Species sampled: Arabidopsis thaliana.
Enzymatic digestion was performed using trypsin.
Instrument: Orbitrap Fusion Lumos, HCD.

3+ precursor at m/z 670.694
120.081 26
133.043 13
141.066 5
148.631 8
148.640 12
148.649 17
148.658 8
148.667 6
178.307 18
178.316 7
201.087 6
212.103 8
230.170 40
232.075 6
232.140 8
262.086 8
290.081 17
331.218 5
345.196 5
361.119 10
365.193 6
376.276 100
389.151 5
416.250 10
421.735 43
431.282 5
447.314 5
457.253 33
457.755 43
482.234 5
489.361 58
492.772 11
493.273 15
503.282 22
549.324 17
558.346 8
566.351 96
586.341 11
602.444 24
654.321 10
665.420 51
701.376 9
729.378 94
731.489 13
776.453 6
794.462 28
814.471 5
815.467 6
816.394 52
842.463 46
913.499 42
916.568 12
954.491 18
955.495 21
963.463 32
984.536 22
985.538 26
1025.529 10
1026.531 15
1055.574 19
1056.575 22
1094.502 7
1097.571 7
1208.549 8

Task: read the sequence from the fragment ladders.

The precursor sits at m/z 670.694 with charge 3+, so the neutral mass is 2009.060 Da.

y ions: C-terminus first, starting mass water plus a proton (19.018):
y1 376.276: +357.258 = K(+229.16)
y2 489.361: +113.085 = L/I
y3 602.444: +113.083 = L/I
y4 731.489: +129.045 = E
y 916.568: +185.079 = a gap (could be A + N, or G + Q, in either order)
Step from the last y ion to MH+: 1093.50 = residues not identified by this step

The b series is read from the N-terminus and starts from a proton (1.007):
b1 345.196: +344.189 = D with the terminal +229.16
b3 586.341: +241.145 = a gap (could be L/I + Q, in either order)
b5 816.394: +230.053 = maybe D + D
b6 963.463: +147.069 = F
b7 1094.502: +131.039 = M
b 1208.549: +114.047 = maybe N, or G + G

The complement of y 731.489 lies 71.04 from b 1208.549: A

The steps fix [+229.1629]-D[241.145][230.053]FM[114.047]AELLK[+229.1629], where a mass stands for residues that they leave open. Leu and Ile weigh the same, so both are written L.

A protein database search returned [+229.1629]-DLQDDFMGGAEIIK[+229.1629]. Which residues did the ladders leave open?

LQ accounts for the 241.145 gap (calc. 241.143).
DD accounts for the 230.053 gap (calc. 230.054).
GG accounts for the 114.047 gap (calc. 114.043).
Total: 2009.055 Da calculated, 2009.060 Da from the precursor.

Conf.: 0.99
Identified fragments: imm F = 120.081, cleaved tag = 230.170, b(1) = 345.196, y(1) = 376.276, y(2) = 489.361, a(3) = 558.346, b(3) = 586.341, y(3) = 602.444, y(4) = 731.489, b(5) = 816.394, y(7) = 916.568, b(6) = 963.463, b(7) = 1094.502, b(9) = 1208.549